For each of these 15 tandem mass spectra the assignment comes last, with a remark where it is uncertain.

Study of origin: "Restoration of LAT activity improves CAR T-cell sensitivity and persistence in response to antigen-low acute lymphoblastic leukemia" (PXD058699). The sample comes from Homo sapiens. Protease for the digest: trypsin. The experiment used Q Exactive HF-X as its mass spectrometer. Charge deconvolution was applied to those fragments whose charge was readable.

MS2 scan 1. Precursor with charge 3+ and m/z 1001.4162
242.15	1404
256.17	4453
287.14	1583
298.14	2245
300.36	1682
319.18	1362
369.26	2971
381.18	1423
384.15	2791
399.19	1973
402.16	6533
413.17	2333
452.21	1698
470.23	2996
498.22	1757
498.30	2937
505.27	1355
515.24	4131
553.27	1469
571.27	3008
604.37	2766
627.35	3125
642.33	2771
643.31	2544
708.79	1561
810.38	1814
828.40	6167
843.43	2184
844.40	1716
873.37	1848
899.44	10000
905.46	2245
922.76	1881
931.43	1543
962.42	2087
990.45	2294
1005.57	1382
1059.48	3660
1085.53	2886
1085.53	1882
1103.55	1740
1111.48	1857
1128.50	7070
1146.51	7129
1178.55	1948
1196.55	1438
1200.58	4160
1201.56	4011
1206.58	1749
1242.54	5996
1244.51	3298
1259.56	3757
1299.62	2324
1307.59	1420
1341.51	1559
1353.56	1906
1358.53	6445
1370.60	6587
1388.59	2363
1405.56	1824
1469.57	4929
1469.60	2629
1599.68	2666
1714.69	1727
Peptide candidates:
* T[Phospho]S[Phospho]PADHGGSVGSESGGSAVDSVAGEHSVSGR via the M+2 peak (0.25)
* TS[Phospho]PADHGGS[Phospho]VGSESGGSAVDSVAGEHSVSGR via the M+2 peak (0.15)
* TS[Phospho]PADHGGSVGS[Phospho]ESGGSAVDSVAGEHSVSGR via the M+2 peak (0.10)
* TS[Phospho]PADHGGSVGSES[Phospho]GGSAVDSVAGEHSVSGR via the M+2 peak (0.10)
The site of the modification is ambiguous.
Peak assignments for the first candidate:
| m/z | ion |
|---|---|
| 319.18 | y3 |
| 505.27 | y5 |
| 642.33 | y6 |
| 828.40 | y8 |
| 899.44 | y9 |
| 1085.53 | y11 |
| 1200.58 | y12 |
| 1299.62 | y13 |
| 1059.48 | y23++ |
| 1242.54 | y27++ |
| 1341.51 | b28++ |
| 810.38 | y8-H2O |

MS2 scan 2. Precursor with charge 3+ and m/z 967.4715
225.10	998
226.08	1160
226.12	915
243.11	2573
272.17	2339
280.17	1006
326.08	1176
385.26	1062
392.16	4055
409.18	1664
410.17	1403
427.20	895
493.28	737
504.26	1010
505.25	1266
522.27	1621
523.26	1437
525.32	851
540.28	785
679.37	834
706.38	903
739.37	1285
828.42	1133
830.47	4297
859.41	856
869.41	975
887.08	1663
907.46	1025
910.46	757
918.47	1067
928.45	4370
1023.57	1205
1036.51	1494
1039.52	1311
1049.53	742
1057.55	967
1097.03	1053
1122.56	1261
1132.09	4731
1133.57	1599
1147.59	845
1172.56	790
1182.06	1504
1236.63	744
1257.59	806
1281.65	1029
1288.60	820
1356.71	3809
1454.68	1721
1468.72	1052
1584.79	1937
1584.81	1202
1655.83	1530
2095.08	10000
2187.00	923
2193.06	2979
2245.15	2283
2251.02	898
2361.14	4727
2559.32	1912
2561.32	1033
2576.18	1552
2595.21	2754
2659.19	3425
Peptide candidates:
* QNPSLPAPQTLAGGNPETAQPHAGT[Phospho]LPR (0.90)
Formula: C121H195N38O43P
Calculated mass: 2899.3978 Da
Matched intensity: 59%
Order not fixed by the main ion series: Q1-N2, P3-S4, P6-A7, P8-L11, A12-N15, P16-Q20, P21-T25, P27-R28
Peak assignments:
| m/z | ion |
|---|---|
| 272.17 | y2 |
| 385.26 | y3 |
| 928.45 | y8 |
| 1454.68 | y13 |
| 2193.06 | y21 |
| 1097.03 | y21++ |
| 2361.14 | y23 |
| 243.11 | b2 |
| 427.20 | b4 |
| 540.28 | b5 |
| 1147.59 | b11 |
| 525.32 | y5-H3PO4 |
| 830.47 | y8-H3PO4 |
| 1356.71 | y13-H3PO4 |
| 1584.79 | y16-H3PO4 |
| 828.42 | y17-H3PO4++ |
| 2095.08 | y21-H3PO4 |
| 1132.09 | y23-H3PO4++ |
| 1172.56 | y23-NH3++ |
| 225.10 | b2-H2O |
| 226.08 | b2-NH3 |
| 409.18 | b4-H2O |
| 410.17 | b4-NH3 |
| 522.27 | b5-H2O |
| 523.26 | b5-NH3 |
| 1655.83 | b17-NH3 |
| 226.12 | PQ internal |
| 392.16 | T[Phospho]LP internal |

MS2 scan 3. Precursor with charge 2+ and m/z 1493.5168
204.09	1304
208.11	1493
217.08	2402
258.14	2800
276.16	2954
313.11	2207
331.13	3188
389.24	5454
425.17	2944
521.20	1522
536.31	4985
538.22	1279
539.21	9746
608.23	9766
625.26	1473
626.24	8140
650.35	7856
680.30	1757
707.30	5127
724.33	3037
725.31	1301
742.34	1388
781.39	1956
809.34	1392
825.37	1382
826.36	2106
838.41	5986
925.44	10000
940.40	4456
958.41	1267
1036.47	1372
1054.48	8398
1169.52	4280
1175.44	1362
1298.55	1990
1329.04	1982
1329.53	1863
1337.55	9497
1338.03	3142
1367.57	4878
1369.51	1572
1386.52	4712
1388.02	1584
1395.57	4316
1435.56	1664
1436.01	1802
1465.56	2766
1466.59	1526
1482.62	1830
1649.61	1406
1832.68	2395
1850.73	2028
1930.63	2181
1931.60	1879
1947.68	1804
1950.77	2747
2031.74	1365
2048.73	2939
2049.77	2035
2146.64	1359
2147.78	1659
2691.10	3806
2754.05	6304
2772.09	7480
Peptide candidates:
* QPSENSVTDS[Phospho]NS[Phospho]DS[Phospho]EDESGMNFLEK (0.95)
Formula: C109H171N30O60P3S
Calculated mass: 2985.0185 Da
Matched intensity: 55%
Order not fixed by the main ion series: Q1-V7, T8-D9, S10-D13, E24-K25
Peak assignments:
| m/z | ion |
|---|---|
| 276.16 | y2 |
| 389.24 | y3 |
| 536.31 | y4 |
| 650.35 | y5 |
| 781.39 | y6 |
| 838.41 | y7 |
| 925.44 | y8 |
| 1054.48 | y9 |
| 1169.52 | y10 |
| 1298.55 | y11 |
| 1465.56 | y12 |
| 742.34 | b7 |
| 958.41 | b9 |
| 258.14 | y2-H2O |
| 1036.47 | y9-H2O |
| 1367.57 | y12-H3PO4 |
| 1649.61 | y14-H3PO4 |
| 1930.63 | y16-H3PO4 |
| 208.11 | b2-H2O |
| 425.17 | b4-NH3 |
| 538.22 | b5-H2O |
| 539.21 | b5-NH3 |
| 625.26 | b6-H2O |
| 626.24 | b6-NH3 |
| 724.33 | b7-H2O |
| 725.31 | b7-NH3 |
| 825.37 | b8-H2O |
| 826.36 | b8-NH3 |
| 940.40 | b9-H2O |
| 217.08 | SE internal |
| 313.11 | SEN-H2O internal |
| 331.13 | SEN internal |

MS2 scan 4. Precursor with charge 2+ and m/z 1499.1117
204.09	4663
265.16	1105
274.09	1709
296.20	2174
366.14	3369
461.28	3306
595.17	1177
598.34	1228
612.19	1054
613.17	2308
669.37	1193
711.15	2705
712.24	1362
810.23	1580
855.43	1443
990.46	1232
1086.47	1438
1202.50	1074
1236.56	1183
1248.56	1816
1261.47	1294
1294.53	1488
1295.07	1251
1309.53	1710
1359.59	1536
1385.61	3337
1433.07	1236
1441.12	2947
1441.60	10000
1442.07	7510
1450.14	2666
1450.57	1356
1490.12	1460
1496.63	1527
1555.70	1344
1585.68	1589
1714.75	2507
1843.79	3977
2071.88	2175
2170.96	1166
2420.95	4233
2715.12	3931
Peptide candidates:
* QDS[Phospho]DSDVVDIEEAEHDFMGEAHPVVF (0.85)
* QDSDS[Phospho]DVVDIEEAEHDFMGEAHPVVF (0.15)
The site of the modification is ambiguous.
Formula: C125H182N31O51PS
Calculated mass: 2996.2059 Da
Matched intensity: 39%
Order not fixed by the main ion series: Q1-D4, S5-V7, D9-I10, A13-E14, D16-M18, G19-E20, P23-V24, V25-F26
Peak assignments for the first candidate:
| m/z | ion |
|---|---|
| 265.16 | y2 |
| 461.28 | y4 |
| 598.34 | y5 |
| 669.37 | y6 |
| 855.43 | y8 |
| 1248.56 | y11 |
| 1385.61 | y12 |
| 1585.68 | y14 |
| 1714.75 | y15 |
| 1843.79 | y16 |
| 2071.88 | y18 |
| 2170.96 | y19 |
| 1236.56 | y22++ |
| 1496.63 | y13-H2O |
| 711.15 | b6-NH3 |
| 810.23 | b7-NH3 |
| 1450.14 | parent-H3PO4++ |
| 1490.12 | parent-H2O++ |
| 296.20 | PVV internal |

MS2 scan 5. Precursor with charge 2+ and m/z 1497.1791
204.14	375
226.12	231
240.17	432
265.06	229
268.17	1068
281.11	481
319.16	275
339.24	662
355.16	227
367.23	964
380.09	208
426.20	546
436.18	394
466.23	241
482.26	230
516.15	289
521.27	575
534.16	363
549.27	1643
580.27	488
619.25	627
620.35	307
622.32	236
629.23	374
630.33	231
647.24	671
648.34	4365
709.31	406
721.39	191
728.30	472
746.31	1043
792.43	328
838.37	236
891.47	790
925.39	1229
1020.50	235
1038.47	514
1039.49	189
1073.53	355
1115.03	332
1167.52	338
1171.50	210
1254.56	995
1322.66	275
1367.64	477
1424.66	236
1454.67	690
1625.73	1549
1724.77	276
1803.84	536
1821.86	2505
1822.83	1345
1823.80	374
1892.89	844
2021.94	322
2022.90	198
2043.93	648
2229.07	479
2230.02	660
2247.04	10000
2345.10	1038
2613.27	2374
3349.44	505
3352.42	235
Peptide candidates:
* S[Phospho]PDPGIVPQEAPVGNSLSELSEENFDGK via the M+1 peak (0.99)
Formula: C125H195N32O51P
Calculated mass: 2991.3387 Da
Matched intensity: 81%
Order not fixed by the main ion series: S1-P2, P4-G5, P8-Q9, P12-V13, G27-K28
Peak assignments:
| m/z | ion |
|---|---|
| 204.14 | y2 |
| 319.16 | y3 |
| 466.23 | y4 |
| 580.27 | y5 |
| 709.31 | y6 |
| 838.37 | y7 |
| 925.39 | y8 |
| 1038.47 | y9 |
| 1167.52 | y10 |
| 1254.56 | y11 |
| 1454.67 | y13 |
| 1821.86 | y17 |
| 1892.89 | y18 |
| 2021.94 | y19 |
| 2247.04 | y21 |
| 2613.27 | y25 |
| 265.06 | b2 |
| 380.09 | b3 |
| 534.16 | b5 |
| 647.24 | b6 |
| 746.31 | b7 |
| 1171.50 | b11 |
| 1367.64 | b13 |
| 1424.66 | b14 |
| 1625.73 | b16 |
| 1803.84 | y17-H2O |
| 2229.07 | y21-H2O |
| 2230.02 | y21-NH3 |
| 1115.03 | y21-H2O++ |
| 436.18 | b5-H3PO4 |
| 516.15 | b5-H2O |
| 549.27 | b6-H3PO4 |
| 629.23 | b6-H2O |
| 648.34 | b7-H3PO4 |
| 728.30 | b7-H2O |
| 1073.53 | b11-H3PO4 |
| 619.25 | a6 |
| 226.12 | PQ internal |
| 268.17 | PGI internal |
| 355.16 | PQE internal |
| 367.23 | PGIV internal |
| 426.20 | PQEA internal |
| 622.32 | PQEAPV internal |

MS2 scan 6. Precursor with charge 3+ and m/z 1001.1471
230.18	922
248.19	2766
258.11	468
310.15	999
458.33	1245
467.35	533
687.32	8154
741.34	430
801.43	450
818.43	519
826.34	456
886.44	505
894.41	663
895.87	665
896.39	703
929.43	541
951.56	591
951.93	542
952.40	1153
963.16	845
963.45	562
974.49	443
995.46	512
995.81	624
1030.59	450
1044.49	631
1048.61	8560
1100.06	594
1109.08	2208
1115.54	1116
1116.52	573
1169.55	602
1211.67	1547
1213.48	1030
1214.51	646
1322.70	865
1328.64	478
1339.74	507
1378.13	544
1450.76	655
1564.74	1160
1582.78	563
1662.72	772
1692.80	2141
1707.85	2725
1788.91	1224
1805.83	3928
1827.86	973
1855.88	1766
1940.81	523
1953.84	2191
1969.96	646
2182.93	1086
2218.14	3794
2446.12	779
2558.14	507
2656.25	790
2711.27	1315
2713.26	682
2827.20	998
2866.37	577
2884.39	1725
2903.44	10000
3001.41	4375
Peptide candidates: none found

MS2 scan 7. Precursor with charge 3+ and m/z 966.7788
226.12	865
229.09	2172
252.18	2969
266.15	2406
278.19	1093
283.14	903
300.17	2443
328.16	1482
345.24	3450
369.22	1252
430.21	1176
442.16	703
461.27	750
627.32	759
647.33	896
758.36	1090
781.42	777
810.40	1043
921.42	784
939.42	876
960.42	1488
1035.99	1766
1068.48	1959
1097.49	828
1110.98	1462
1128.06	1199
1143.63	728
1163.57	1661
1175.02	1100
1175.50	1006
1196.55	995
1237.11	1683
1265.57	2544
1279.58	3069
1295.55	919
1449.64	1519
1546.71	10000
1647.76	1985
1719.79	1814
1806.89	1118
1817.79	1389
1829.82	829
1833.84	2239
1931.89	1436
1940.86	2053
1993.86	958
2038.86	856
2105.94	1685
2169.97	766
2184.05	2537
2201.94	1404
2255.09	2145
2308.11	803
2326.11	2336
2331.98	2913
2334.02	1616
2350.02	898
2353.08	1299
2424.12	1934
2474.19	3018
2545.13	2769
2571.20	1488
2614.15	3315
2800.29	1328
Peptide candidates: none found

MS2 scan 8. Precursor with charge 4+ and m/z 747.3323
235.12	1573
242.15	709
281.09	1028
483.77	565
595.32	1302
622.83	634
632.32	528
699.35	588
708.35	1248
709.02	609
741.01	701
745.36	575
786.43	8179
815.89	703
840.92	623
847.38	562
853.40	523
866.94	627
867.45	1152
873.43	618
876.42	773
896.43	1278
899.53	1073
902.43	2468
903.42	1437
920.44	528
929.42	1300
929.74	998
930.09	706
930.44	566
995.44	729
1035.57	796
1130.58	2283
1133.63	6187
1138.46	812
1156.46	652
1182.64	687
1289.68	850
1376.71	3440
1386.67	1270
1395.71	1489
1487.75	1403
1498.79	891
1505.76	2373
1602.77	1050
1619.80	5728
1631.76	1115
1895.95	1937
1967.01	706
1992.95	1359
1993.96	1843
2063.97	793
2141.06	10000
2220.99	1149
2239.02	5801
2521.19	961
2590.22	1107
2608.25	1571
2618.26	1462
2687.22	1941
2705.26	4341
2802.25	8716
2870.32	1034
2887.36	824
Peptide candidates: unassigned

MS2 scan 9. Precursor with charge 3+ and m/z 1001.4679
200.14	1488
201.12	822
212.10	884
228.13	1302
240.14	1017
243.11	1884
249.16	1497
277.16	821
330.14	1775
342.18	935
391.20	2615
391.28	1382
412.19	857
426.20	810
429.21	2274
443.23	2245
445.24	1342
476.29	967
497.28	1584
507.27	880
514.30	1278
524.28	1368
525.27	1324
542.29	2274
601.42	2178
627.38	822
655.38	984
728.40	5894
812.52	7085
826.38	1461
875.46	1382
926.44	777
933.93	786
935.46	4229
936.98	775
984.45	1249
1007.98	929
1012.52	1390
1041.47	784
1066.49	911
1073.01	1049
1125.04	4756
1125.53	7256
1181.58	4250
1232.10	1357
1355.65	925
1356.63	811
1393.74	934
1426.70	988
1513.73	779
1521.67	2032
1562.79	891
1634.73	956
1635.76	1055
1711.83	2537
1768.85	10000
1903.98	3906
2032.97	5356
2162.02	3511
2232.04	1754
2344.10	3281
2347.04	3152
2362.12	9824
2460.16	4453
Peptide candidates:
* LSGGQVLSEYTGPTSADLDHFPSVS[Phospho]QTK via the M+1 peak (0.65)
* LSGGQVLSEYTGPTSADLDHFPSVSQT[Phospho]K via the M+1 peak (0.30)
The site of the modification is ambiguous.
Peak assignments for the first candidate:
| m/z | ion |
|---|---|
| 826.38 | y7 |
| 933.93 | y17++ |
| 984.45 | y18++ |
| 2347.04 | y21 |
| 2460.16 | y22 |
| 201.12 | b2 |
| 443.23 | b5 |
| 542.29 | b6 |
| 655.38 | b7 |
| 445.24 | y4-H3PO4 |
| 728.40 | y7-H3PO4 |
| 875.46 | y8-H3PO4 |
| 1012.52 | y9-H3PO4 |
| 1355.65 | y12-H3PO4 |
| 1426.70 | y13-H3PO4 |
| 1513.73 | y14-H3PO4 |
| 1711.83 | y16-H3PO4 |
| 1768.85 | y17-H3PO4 |
| 935.46 | y18-H3PO4++ |
| 2032.97 | y19-H3PO4 |
| 2162.02 | y20-H3PO4 |
| 1125.04 | y21-H3PO4++ |
| 2362.12 | y22-H3PO4 |
| 1181.58 | y22-H3PO4++ |
| 240.14 | b3-H2O |
| 426.20 | b5-NH3 |
| 524.28 | b6-H2O |
| 525.27 | b6-NH3 |
| 514.30 | a6 |
| 200.14 | QV-CO internal |
| 228.13 | QV internal |
| 243.11 | GGQ internal |
| 330.14 | SGGQ internal |
| 342.18 | GGQV internal |
| 1125.53 | y21-H3PO4++ M+1 |

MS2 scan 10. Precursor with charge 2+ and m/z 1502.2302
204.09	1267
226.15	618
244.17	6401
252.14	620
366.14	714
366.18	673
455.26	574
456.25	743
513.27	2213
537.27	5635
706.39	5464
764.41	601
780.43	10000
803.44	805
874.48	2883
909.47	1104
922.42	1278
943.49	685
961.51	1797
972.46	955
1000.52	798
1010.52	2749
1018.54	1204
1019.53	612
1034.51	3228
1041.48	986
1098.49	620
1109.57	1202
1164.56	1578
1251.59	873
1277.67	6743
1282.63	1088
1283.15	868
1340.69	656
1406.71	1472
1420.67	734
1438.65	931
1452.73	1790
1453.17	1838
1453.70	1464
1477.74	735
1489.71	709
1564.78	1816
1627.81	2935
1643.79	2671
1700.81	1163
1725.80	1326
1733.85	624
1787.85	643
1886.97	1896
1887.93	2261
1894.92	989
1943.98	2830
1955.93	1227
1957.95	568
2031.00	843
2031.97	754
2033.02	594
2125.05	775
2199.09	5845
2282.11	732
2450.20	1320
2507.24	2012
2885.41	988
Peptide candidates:
* AGVLGGPAT[Phospho]PASGPGPASAEPAVTEPGLGPDPK via the M+1 peak (0.99)
Formula: C128H205N34O47P
Calculated mass: 3001.4434 Da
Matched intensity: 74%
Order not fixed by the main ion series: A1-G6, P7-T9, P10-A11, P14-A17, P21-A22, P26-L28, P30-D31, P32-K33
Peak assignments:
| m/z | ion |
|---|---|
| 244.17 | y2 |
| 456.25 | y4 |
| 513.27 | y5 |
| 780.43 | y8 |
| 909.47 | y9 |
| 1010.52 | y10 |
| 1109.57 | y11 |
| 1277.67 | y13 |
| 1406.71 | y14 |
| 1477.74 | y15 |
| 1564.78 | y16 |
| 1886.97 | y20 |
| 1943.98 | y21 |
| 2031.00 | y22 |
| 2199.09 | y24 |
| 455.26 | b6 |
| 972.46 | b11 |
| 1438.65 | b17 |
| 1725.80 | b20 |
| 226.15 | y2-H2O |
| 2282.11 | y25-H3PO4 |
| 2450.20 | y27-H3PO4 |
| 2507.24 | y28-H3PO4 |
| 1282.63 | y29-H3PO4++ |
| 706.39 | b9-H3PO4 |
| 803.44 | b10-H3PO4 |
| 874.48 | b11-H3PO4 |
| 961.51 | b12-H3PO4 |
| 1041.48 | b12-H2O |
| 1018.54 | b13-H3PO4 |
| 1098.49 | b13-H2O |
| 1340.69 | b17-H3PO4 |
| 1420.67 | b17-H2O |
| 1627.81 | b20-H3PO4 |
| 2125.05 | b25-H3PO4 |
| 1452.73 | parent-H3PO4++ |
| 252.14 | PGP internal |
| 537.27 | PGLGPD internal |

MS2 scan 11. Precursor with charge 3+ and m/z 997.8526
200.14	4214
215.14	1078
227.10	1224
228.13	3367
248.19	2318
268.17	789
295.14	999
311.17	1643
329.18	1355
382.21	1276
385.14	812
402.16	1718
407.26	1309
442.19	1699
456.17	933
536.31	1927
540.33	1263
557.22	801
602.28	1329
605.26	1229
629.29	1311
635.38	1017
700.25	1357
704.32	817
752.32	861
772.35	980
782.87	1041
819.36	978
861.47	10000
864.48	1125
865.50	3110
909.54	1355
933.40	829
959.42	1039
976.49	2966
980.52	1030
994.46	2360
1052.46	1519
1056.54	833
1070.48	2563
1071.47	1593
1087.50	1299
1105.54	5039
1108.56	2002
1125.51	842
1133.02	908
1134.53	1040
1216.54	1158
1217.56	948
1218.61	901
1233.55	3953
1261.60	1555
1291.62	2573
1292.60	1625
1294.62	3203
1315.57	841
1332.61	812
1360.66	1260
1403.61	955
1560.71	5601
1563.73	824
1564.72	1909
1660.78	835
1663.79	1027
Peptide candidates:
* ELILFSNSDNERSIPSLVDGFK[Lactyl]PGQR via the M+1 peak (0.25)
* M[Oxidation]SEGNAAGEPSTPGGPRPLLTGARGLIGRR (0.05)
Different peptides fit this precursor.
Peak assignments for the first candidate:
| m/z | ion |
|---|---|
| 329.18 | y5++ |
| 861.47 | y7 |
| 976.49 | y8 |
| 1261.60 | y22++ |
| 1056.54 | b19-H2O++ |
| 215.14 | a2 |

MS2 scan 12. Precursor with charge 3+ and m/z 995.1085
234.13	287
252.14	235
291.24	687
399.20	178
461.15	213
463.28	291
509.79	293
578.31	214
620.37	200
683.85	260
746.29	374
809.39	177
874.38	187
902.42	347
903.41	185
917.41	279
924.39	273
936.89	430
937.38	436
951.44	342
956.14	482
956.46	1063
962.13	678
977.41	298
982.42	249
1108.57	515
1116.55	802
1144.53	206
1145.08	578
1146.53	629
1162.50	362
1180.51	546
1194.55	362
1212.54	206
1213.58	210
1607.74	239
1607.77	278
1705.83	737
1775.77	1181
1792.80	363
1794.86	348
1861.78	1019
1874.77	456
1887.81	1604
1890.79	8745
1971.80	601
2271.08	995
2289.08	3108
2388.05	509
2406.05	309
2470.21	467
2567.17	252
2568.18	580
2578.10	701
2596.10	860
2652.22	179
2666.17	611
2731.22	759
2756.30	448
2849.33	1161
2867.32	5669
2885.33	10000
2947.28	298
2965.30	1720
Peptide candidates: unknown

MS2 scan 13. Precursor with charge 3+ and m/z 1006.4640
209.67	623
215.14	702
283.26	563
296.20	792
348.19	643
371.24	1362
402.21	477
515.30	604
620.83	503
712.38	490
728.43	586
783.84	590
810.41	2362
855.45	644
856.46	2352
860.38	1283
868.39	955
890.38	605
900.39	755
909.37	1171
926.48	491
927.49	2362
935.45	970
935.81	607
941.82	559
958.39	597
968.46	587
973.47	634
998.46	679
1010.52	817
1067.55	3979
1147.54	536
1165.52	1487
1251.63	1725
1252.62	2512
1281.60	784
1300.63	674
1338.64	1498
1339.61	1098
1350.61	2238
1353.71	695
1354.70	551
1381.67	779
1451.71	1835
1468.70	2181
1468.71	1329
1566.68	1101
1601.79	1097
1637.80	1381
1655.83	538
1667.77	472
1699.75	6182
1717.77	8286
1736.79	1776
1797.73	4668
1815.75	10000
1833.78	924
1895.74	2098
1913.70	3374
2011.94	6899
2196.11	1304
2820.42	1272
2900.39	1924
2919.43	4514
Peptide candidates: unidentified

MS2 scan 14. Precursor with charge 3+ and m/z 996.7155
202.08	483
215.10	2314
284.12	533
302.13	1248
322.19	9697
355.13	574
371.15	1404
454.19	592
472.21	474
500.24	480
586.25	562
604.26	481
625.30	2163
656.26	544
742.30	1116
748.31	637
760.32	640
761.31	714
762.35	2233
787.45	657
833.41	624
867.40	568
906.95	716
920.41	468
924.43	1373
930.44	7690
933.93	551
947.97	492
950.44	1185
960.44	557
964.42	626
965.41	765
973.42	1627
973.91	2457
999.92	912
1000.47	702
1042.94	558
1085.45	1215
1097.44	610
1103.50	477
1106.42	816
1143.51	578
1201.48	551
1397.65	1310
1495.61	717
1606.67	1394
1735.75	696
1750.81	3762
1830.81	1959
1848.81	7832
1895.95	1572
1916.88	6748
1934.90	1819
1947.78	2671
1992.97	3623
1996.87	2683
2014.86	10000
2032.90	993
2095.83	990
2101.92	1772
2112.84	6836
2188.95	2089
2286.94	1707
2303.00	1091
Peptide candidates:
* VDSSTNSSPS[Phospho]PQQSES[Phospho]LS[Phospho]PAHTSDFR (0.35)
* VDSSTNSSPS[Phospho]PQQS[Phospho]ESLS[Phospho]PAHTSDFR (0.30)
* VDSSTNSS[Phospho]PSPQQS[Phospho]ESLS[Phospho]PAHTSDFR (0.15)
The site of the modification is ambiguous.
Peak assignments for the first candidate:
| m/z | ion |
|---|---|
| 322.19 | y2 |
| 625.30 | y5 |
| 762.35 | y6 |
| 930.44 | y8 |
| 1097.44 | y9 |
| 215.10 | b2 |
| 302.13 | b3 |
| 604.26 | b6 |
| 500.24 | y9-H3PO4++ |
| 748.31 | y13-H3PO4++ |
| 1848.81 | y16-H3PO4 |
| 2112.84 | y18-H3PO4 |
| 284.12 | b3-H2O |
| 371.15 | b4-H2O |
| 472.21 | b5-H2O |
| 586.25 | b6-H2O |
| 760.32 | b8-H2O |
| 202.08 | NS internal |

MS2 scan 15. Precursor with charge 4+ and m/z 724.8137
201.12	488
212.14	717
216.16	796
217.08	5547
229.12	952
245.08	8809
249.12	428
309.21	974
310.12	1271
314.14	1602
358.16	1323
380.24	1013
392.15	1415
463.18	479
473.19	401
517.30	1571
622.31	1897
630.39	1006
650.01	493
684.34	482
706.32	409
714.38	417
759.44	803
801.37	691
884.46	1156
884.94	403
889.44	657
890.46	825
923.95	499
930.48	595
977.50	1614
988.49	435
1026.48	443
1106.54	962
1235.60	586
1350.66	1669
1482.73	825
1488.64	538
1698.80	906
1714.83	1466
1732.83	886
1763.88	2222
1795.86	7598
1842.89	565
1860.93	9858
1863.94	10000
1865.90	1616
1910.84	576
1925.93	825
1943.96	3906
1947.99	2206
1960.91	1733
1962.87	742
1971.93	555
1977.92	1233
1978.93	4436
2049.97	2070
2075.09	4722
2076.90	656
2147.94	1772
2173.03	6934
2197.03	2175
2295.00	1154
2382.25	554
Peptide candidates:
* DEIDEFANSPSEDK[Lactyl]EESM[Oxidation]EIHATGK (0.15)
* DEIDEFANSPSEDKEESM[Oxidation]EIHATGK[Lactyl] (0.15)
The site of the modification is ambiguous.
Peak assignments for the first candidate:
| m/z | ion |
|---|---|
| 1962.87 | y17 |
| 2076.90 | y18 |
| 2147.94 | y19 |
| 2295.00 | y20 |
| 245.08 | b2 |
| 358.16 | b3 |
| 473.19 | b4 |
| 217.08 | a2 |